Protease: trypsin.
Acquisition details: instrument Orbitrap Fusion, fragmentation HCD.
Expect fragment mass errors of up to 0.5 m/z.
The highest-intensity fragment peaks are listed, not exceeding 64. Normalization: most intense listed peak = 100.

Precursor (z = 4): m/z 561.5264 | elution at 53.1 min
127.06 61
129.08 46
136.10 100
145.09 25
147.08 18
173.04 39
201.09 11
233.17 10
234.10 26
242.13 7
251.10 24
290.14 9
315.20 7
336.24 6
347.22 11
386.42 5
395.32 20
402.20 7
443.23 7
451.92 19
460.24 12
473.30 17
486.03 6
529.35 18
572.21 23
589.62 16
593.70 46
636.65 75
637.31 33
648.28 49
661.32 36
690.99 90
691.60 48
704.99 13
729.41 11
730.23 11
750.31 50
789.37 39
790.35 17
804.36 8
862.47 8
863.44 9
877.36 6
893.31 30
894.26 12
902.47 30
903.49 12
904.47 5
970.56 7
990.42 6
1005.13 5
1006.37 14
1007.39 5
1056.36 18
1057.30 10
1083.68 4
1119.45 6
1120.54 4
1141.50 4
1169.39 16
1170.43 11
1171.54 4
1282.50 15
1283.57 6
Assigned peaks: y_1 = 147.08 | y_2 = 234.10 | y_3 = 347.22 | y_6 = 661.32 | y_7 = 789.37 | y_7++ = 395.32 | y_8 = 902.47 | y_8++ = 451.92 | y_12++ = 704.99 | y_15+++ = 593.70 | y_16+++ = 636.65 | y_17+++ = 690.99 | y_18+++ = 729.41 | b_2 = 173.04 | b_3 = 336.24 | b_4++ = 233.17 | y_1-H2O = 129.08 | y_5-H2O = 529.35 | a_2 = 145.09 | Imm-Y = 136.10 | y_7 13C = 790.35 | y_8 13C = 903.49
First choice: GDYEDRVDDYIIKNAELSK
Match confidence: 0.99
Modified residues: none | Chemical formula: C97H151N25O36 | Calculated monoisotopic mass: 2242.0754 Da | Precursor mass error: +0.5 ppm | Precursor neutral mass: 2242.076 Da | Order not fixed by the main ion series: D5-V7, D8-I11, N14-E16